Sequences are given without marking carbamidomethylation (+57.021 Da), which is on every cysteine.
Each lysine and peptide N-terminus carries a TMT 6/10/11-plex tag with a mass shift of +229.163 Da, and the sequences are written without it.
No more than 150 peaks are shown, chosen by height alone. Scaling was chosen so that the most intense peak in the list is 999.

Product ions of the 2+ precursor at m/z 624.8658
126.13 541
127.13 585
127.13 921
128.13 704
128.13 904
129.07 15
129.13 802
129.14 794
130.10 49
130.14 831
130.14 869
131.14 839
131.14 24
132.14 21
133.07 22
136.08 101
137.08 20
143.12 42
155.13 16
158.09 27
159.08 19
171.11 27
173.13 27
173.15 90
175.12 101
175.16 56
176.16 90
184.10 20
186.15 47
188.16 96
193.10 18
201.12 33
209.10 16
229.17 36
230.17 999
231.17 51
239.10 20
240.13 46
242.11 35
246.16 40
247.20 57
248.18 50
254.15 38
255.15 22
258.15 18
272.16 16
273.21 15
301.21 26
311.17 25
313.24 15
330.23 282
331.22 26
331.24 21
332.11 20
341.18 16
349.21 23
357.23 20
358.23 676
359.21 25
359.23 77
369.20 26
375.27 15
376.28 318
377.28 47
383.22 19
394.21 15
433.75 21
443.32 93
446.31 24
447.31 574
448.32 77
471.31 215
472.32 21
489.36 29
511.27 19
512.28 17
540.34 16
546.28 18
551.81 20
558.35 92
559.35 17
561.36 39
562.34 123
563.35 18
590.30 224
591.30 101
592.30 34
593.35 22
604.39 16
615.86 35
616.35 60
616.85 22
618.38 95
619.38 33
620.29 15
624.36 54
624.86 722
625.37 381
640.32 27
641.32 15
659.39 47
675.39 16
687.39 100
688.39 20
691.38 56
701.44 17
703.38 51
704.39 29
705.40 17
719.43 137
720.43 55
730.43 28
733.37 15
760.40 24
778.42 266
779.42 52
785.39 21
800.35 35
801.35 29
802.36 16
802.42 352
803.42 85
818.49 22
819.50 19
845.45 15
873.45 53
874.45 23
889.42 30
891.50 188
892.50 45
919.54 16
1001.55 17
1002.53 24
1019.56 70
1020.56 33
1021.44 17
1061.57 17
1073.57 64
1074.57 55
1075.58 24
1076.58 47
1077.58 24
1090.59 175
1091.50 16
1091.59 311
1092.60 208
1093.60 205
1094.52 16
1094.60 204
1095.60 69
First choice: QISEDAK (confidence 99%)
Modified residues: only the fixed ones
Bonds covered: 6 of 6
Taxon: Mus musculus
Stretches of unproven order: none
Fragment assignments: tag reporter at 126.13; tag reporter at 127.13; tag reporter at 127.13; tag reporter at 128.13; tag reporter at 128.13; tag reporter at 129.13; tag reporter at 129.14; tag reporter at 130.14; tag reporter at 130.14; tag reporter at 131.14; tag reporter at 131.14; tag reporter 13C at 132.14; internal IS-CO at 173.13; internal IS at 201.12; cleaved tag at 230.17; cleaved tag 13C at 231.17; a1 at 330.23; a1 13C at 331.24; internal SED at 332.11; b1 at 358.23; b1 13C at 359.23; y1 at 376.28; y1 13C at 377.28; a2 at 443.32; y2 at 447.31; y2 13C at 448.32; b2 at 471.31; b2 13C at 472.32; b3-H2O at 540.34; b3 at 558.35; b3 13C at 559.35; y3 at 562.34; y3 13C at 563.35; p-H2O++ at 615.86; p-NH3++ at 616.35; p-NH3++ 13C at 616.85; p++ at 624.86; p++ 13C at 625.37; a4 at 659.39; b4 at 687.39; b4 13C at 688.39; y4 at 691.38; y5-H2O at 760.40; y5 at 778.42; y5 13C at 779.42; b5-NH3 at 785.39; b5 at 802.42; b5 13C at 803.42; b6 at 873.45; b6 13C at 874.45; y6 at 891.50; y6 13C at 892.50
Likely also present: ASSDLM[Oxidation]GYCEQHAR/3 at m/z 623.95, with y1 at 175.12; y2 at 246.16; y3 at 383.22; y4 at 511.27; b4 at 590.30; y5 at 640.32; b5 at 703.38; y6 at 800.35

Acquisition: The sample analysed here came from Mus musculus. The sample: material: spinal cord, Triton X-100 insoluble fraction; extract: 0.5% Triton X-100 insoluble fraction. Proteolysis: trypsin. Spectra were acquired on Orbitrap Fusion Lumos.